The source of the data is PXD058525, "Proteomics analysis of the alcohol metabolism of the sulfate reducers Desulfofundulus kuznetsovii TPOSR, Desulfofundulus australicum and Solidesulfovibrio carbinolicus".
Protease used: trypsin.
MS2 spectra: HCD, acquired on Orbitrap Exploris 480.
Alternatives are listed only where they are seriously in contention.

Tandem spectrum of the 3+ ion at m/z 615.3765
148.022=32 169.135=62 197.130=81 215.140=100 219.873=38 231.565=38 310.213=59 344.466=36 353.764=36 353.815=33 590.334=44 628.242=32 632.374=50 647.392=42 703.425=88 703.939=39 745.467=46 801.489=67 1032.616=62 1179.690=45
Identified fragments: 215.140 -> a2; 703.425 -> y12(2+); 197.130 -> int PV; 801.489 -> y14(2+); 169.135 -> int PV-CO; 1032.616 -> y9; 310.213 -> int LPV; 632.374 -> y5; 745.467 -> y6; 1179.690 -> y10; 590.334 -> y10(2+)
First choice: ELPVILFSSLITDKLR
Confidence: high
Formula: C86H146N20O24
Monoisotopic mass: 1843.0819 Da
Intensity explained: 68%
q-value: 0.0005
Stretches of unproven order: E1-L2, P3-V4, S8-L10, T12-R16